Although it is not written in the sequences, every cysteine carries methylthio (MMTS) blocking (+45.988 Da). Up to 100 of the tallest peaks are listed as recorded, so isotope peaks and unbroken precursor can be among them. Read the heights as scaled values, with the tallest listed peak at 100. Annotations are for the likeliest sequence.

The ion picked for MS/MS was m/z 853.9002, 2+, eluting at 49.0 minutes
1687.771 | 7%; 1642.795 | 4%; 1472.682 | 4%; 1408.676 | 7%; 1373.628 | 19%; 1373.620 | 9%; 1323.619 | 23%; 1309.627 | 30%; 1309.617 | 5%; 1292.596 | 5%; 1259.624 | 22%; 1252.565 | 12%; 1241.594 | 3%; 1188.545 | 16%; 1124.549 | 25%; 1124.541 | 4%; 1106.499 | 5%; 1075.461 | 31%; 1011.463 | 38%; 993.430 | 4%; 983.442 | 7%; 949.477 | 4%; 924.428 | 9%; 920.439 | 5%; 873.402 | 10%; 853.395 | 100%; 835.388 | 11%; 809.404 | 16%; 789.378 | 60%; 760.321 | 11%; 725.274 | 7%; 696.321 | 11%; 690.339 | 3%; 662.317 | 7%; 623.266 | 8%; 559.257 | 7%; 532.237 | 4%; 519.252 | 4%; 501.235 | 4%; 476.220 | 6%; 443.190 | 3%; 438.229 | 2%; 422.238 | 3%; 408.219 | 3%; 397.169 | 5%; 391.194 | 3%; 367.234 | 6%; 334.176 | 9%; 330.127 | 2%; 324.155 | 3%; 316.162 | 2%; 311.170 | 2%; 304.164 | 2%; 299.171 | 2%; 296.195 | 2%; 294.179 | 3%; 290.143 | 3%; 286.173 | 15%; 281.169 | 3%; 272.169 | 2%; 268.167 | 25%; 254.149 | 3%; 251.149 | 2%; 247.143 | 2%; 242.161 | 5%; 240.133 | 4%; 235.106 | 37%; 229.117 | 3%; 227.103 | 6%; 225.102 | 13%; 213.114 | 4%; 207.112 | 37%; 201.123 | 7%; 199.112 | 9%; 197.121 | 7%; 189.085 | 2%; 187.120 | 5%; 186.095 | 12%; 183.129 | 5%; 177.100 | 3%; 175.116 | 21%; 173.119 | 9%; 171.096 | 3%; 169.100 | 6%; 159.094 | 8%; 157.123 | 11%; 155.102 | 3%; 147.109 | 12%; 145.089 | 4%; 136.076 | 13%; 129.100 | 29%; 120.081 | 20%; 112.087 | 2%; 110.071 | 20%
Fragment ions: y1 = 175.116, y2 = 290.143, y3 = 476.220, y4 = 623.266, y5 = 760.321, y6 = 873.402, y8 = 1075.461, y9 = 1188.545, y11 = 1373.628, y12 = 1472.682, b2 = 235.106, b3 = 334.176, b4 = 391.194, b5 = 519.252, y4-64 = 559.257, y5-64 = 696.321, y6-64 = 809.404, y7-64 = 924.428, y8-64 = 1011.463, y9-64 = 1124.541, y11-64 = 1309.627, b3-18 = 316.162, b5-18 = 501.235, a2 = 207.112, internal-GQI = 299.171, internal-FVG = 304.164, imm(H) = 110.071, imm(R-17) = 112.087, imm(F) = 120.081, imm(W) = 159.094
Best candidate: SFVGQISDLHM(ox)WDR
Certainty: 0.98
Modified residues: oxidation on M11 | Formula: C75H111N21O23S | Theoretical neutral mass: 1705.7882 Da | Matched intensity: 40% | Bonds covered: 11 of 13 | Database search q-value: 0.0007 | Protein: Pentraxin family member (EOD39_13705, A0A662YMV0) | Cleavage: one end was not made by the enzyme | Residues whose order the peaks leave open: S1-F2, S7-D8

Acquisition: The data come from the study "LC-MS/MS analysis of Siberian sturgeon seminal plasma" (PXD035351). Sample source (organism): Acipenser baerii. Experimental condition: material: seminal plasma; treatment: LH-RH injection. Protease: trypsin. The mass spectrometer used for acquisition was Orbitrap Exploris 480.